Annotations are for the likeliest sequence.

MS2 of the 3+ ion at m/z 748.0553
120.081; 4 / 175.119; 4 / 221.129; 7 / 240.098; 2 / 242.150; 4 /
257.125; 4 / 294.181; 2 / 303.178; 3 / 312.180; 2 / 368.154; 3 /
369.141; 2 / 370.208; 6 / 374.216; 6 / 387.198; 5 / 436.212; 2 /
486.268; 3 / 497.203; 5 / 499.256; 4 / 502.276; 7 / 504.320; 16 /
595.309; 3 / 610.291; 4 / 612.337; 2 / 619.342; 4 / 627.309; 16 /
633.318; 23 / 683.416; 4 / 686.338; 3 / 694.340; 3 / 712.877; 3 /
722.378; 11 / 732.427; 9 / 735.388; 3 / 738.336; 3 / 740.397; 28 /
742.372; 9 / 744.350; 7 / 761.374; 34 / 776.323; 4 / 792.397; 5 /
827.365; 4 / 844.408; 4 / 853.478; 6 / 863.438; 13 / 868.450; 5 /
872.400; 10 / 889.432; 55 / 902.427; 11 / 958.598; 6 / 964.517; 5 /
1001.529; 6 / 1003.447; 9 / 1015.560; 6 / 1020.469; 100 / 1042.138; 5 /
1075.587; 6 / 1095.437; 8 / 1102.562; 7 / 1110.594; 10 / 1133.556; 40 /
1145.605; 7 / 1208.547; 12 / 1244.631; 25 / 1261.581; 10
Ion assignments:
mz,ion
175.119,y(1)
303.178,y(2)
374.216,y(3)
502.276,y(4)
633.318,y(5)
761.374,y(6)
889.432,y(7)
1020.469,y(8)
1133.556,y(9)
242.150,b(2)
370.208,b(3)
627.309,b(5)
740.397,b(6)
853.478,b(7)
744.350,y(6)-NH3
872.400,y(7)-NH3
1003.447,y(8)-NH3
610.291,b(5)-NH3
722.378,b(6)-H2O
964.517,b(8)-NH3
742.372,prec-NH3+++
257.125,int(QQ)
Proposed peptides:
- IQQQEILQQIMQQMQAQR 0.99
Explained intensity: 61%; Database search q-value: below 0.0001; Taxon: Toxoplasma gondii
Probable co-eluting peptide: VNVHGEGVALVSIAM[Oxidation]DFVPDR, charge 3, m/z 747.72; its peaks: y(3) 387.198, y(4) 486.268, b(8) 792.397, b(9) 863.438, b(11) 1075.587

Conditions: Species in the dataset: Homo sapiens and Toxoplasma gondii RH. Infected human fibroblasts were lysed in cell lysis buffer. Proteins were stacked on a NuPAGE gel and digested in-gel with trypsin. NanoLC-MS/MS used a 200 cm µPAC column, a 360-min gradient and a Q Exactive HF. Experimental condition: strain: RH AP2XII-1 mAID / AP2XI-2 mAID; material: infected human foreskin fibroblast cells; genotype: AP2XII-1 and AP2XI-2 conditional double knockdown (auxin-inducible degron); treatment: indole-3-acetic acid (AP2 depletion); time: 48 h; medium: DMEM with 10% fetal bovine serum. Protease used: trypsin. MS/MS acquired on Q Exactive HF.